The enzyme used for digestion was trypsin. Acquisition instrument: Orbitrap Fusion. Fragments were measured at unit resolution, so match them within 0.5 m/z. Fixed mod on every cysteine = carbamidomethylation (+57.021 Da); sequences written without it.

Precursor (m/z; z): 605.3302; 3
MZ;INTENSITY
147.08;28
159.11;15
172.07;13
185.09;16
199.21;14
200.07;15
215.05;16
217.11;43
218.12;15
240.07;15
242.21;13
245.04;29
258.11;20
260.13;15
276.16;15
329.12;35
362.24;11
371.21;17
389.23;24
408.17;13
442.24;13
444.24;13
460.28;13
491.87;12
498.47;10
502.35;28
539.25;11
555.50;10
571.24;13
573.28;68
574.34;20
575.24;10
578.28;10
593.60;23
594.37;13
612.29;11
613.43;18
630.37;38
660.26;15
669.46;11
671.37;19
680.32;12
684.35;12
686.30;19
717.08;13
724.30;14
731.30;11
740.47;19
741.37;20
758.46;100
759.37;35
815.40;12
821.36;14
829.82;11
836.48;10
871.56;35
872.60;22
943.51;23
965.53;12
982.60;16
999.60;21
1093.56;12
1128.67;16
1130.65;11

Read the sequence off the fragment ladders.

Precursor m/z 605.3302, charge 3+, neutral mass 1812.969 Da.

y fragments, read from the C-terminus, starting with one water and one proton (19.018):
y1 147.08: +128.06 = K/Q
y2 276.16: +129.08 = E
y3 389.23: +113.07 = L/I
y4 502.35: +113.12 = L/I
y5 630.37: +128.02 = K/Q
y6 758.46: +128.09 = K/Q
y7 871.56: +113.10 = L/I
y8 999.60: +128.04 = K/Q
y9 1128.67: +129.07 = E
The last y ion falls 685.31 short of MH+, which corresponds to an unassigned stretch

b ladder, starting at 1.007 for a proton, read from the N-terminus:
b(n) 444.24: +443.23 = an unassigned stretch
b(n) 573.28: +129.04 = E
b(n) 815.40: +242.12 = a gap consistent with E + L/I, or K/Q + N
b(n) 943.51: +128.11 = K/Q

Given the precursor mass, the b ion at 573.28 and the y ion at 1128.67 break bonds that are 113.03 apart: L/I

Together the steps give [443.23 Da]ELE(K/Q)L(K/Q)(K/Q)LLE(K/Q), with each open stretch written as its mass. L stands for leucine or isoleucine, which have the same mass.

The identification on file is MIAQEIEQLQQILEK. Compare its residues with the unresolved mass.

- MIAQ: calculated 443.220, observed 443.23
The whole peptide comes to 1812.966 Da, against 1812.969 measured.

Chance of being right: 99%
Interpreted peaks: y1+ at 147.08; y2+ at 276.16; y3+ at 389.23; y4+ at 502.35; y5+ at 630.37; y6+ at 758.46; y7+ at 871.56; y8+ at 999.60; y9+ at 1128.67; b4+ at 444.24; b5+ at 573.28; b7+ at 815.40; b7++ at 408.17; b8+ at 943.51; y3-H2O+ at 371.21; y6-H2O+ at 740.47; y8-NH3+ at 982.60; a2+ at 217.11; b6+ or y11++ at 686.30; b5+ isotope at 574.34; y6+ isotope at 759.37; y7+ isotope at 872.60